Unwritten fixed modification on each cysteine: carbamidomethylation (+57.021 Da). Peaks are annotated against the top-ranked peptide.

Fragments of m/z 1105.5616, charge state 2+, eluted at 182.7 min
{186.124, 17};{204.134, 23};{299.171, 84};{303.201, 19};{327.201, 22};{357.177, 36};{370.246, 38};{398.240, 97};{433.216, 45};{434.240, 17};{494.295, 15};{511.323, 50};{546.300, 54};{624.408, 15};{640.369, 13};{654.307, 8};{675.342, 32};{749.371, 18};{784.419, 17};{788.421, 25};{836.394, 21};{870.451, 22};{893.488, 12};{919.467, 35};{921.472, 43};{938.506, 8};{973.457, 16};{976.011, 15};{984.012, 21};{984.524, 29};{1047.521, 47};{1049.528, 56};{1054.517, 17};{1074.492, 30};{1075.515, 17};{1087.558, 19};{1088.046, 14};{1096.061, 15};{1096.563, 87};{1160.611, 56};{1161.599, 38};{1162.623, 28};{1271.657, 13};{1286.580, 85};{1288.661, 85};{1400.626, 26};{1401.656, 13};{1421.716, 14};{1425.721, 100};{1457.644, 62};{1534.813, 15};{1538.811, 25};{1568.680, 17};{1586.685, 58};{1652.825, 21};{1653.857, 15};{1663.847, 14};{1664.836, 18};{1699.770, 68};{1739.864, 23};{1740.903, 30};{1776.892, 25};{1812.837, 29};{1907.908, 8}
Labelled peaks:
* 433.216 = y4
* 546.300 = y5
* 675.342 = y6
* 788.421 = y7
* 919.467 = y8
* 1047.521 = y9
* 1160.611 = y10
* 1288.661 = y11
* 1425.721 = y12
* 1538.811 = y13
* 1652.825 = y14
* 1739.864 = y15
* 870.451 = y15²⁺
* 984.012 = y17²⁺
* 357.177 = b3
* 784.419 = b7
* 921.472 = b8
* 1049.528 = b9
* 1162.623 = b10
* 1421.716 = b12
* 1534.813 = b13
* 1663.847 = b14
* 1271.657 = y11-NH3
* 654.307 = b6-NH3
* 893.488 = a8
* 1096.061 = precursor-H2O²⁺
* 1096.563 = precursor-NH3²⁺
Candidates: {"IENLSNLHQLQMLELGSNR via the M+1 peak": "90%"}
Mods: none | Theoretical neutral mass: 2208.1321 Da | Matched intensity: 46% | Protein: Protein phosphatase 1 regulatory subunit 7 (PPP1R7, Q15435) | Location: 179-197 | Protein's organism: Homo sapiens | Residues the ladder does not order: I1-E2, G16-R19

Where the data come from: This sample is of Homo sapiens origin. Human cell lysate tryptic digest; online SCX (homemade column, salt steps 5–500 mM plus flow-through) to trap to 50 cm EASY-Spray C18 RP UHPLC, or 1D RP gradients 45–600 min; Q Exactive DDA. Digest: trypsin. The peptide ions were fragmented by HCD.